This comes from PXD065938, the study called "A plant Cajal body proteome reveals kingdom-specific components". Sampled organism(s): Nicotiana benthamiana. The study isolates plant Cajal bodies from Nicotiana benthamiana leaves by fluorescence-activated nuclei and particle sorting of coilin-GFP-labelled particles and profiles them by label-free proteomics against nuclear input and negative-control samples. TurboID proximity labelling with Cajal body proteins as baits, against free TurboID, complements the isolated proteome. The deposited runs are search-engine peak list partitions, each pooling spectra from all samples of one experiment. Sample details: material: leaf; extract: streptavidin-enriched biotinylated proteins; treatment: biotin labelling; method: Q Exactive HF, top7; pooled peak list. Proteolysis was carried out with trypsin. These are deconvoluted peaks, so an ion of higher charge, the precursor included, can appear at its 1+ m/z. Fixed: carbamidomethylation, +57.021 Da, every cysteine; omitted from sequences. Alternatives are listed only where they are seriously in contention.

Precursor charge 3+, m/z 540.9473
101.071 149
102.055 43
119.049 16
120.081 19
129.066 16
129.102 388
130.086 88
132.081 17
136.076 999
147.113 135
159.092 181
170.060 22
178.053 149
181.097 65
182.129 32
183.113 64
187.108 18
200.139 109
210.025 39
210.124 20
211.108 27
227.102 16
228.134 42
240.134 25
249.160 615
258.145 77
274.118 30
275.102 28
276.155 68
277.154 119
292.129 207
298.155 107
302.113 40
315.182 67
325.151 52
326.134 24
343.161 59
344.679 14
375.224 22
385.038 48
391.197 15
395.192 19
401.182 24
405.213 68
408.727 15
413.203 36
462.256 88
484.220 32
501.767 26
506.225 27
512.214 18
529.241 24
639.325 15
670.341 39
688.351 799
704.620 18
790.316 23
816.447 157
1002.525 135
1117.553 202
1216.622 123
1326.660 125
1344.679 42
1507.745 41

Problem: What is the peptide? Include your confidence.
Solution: LYQVDWKPESVEK (confidence 99%)

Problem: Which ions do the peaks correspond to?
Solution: 136.076 = imm. Y, 688.351 = y6+, 249.160 = a2+, 129.102 = y1-H2O+, 292.129 = YQ internal, 1117.553 = y9+, 159.092 = imm. W, 816.447 = y7+, 101.071 = imm. Q, 147.113 = y1+, 1002.525 = y8+, 1326.660 = y11-H2O+, 1216.622 = y10+, 277.154 = b2+, 200.139 = QV-CO internal, 462.256 = y4+, 130.086 = y1-NH3+, 258.145 = y2-H2O+, 276.155 = y2+, 405.213 = b3+, 315.182 = WK internal, 343.161 = QVD internal, 102.055 = imm. E, 228.134 = QV internal, 1344.679 = y11+, 1507.745 = y12+, 302.113 = DW internal, 670.341 = y6-H2O+, 413.203 = PESV internal, 274.118 = DW-CO internal, 506.225 = YQVD internal, 501.767 = y8++, 401.182 = VDW internal, 529.241 = QVDW internal, 375.224 = y3+, 187.108 = SV internal, 227.102 = PE internal, 408.727 = y7++, 391.197 = YQV internal, 344.679 = y6++

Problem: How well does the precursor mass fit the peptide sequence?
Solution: Using the theoretical m/z of 540.9471, one obtains an error of +0.3 ppm.